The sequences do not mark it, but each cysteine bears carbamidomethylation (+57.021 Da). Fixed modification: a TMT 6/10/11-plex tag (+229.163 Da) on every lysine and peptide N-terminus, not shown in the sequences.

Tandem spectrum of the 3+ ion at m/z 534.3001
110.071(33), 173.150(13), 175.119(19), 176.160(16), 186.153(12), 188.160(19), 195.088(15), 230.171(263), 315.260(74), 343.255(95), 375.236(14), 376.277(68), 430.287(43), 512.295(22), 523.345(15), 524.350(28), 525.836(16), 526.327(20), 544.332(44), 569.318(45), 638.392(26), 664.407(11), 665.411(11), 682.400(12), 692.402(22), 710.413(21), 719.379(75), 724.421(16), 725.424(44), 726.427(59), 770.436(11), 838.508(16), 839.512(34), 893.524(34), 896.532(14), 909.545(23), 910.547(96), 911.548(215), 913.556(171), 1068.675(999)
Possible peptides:
  ISSSDLSLGHVTR (confidence 99%)
PTMs: only the fixed ones | Monoisotopic mass: 1599.8783 Da | Intensity explained: 25% | Backbone bonds with an ion: 8 of 12 | Species: Homo sapiens
Ion assignments:
110.071(33) = immonium H, 173.150(13) = ?, 175.119(19) = y1, 176.160(16) = ?, 186.153(12) = ?, 188.160(19) = ?, 195.088(15) = ?, 230.171(263) = intact tag, 315.260(74) = a1, 343.255(95) = b1, 375.236(14) = y3, 376.277(68) = ?, 430.287(43) = b2, 512.295(22) = y4, 523.345(15) = ?, 524.350(28) = ?, 525.836(16) = ?, 526.327(20) = ?, 544.332(44) = ?, 569.318(45) = y5, 638.392(26) = ?, 664.407(11) = ?, 665.411(11) = ?, 682.400(12) = y6, 692.402(22) = ?, 710.413(21) = ?, 719.379(75) = b5, 724.421(16) = ?, 725.424(44) = ?, 726.427(59) = ?, 770.436(11) = ?, 838.508(16) = ?, 839.512(34) = ?, 893.524(34) = ?, 896.532(14) = ?, 909.545(23) = ?, 910.547(96) = ?, 911.548(215) = ?, 913.556(171) = ?, 1068.675(999) = ?

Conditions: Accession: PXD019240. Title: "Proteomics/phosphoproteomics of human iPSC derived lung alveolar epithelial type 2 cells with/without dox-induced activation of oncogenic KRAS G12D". Sample organism: Homo sapiens. Sample conditions: strain: iPSC line with NKX2-1 GFP and SFTPC tdTomato reporters; material: iPSC-derived alveolar epithelial type 2 cells; genotype: doxycycline-inducible KRAS G12D in AAVS1; extract: whole proteome; tmt mix: doxycycline vs vehicle. Digest: trypsin. Data acquired on Q Exactive HF-X. Where isotope peaks gave a fragment's charge, it was converted to its singly charged m/z.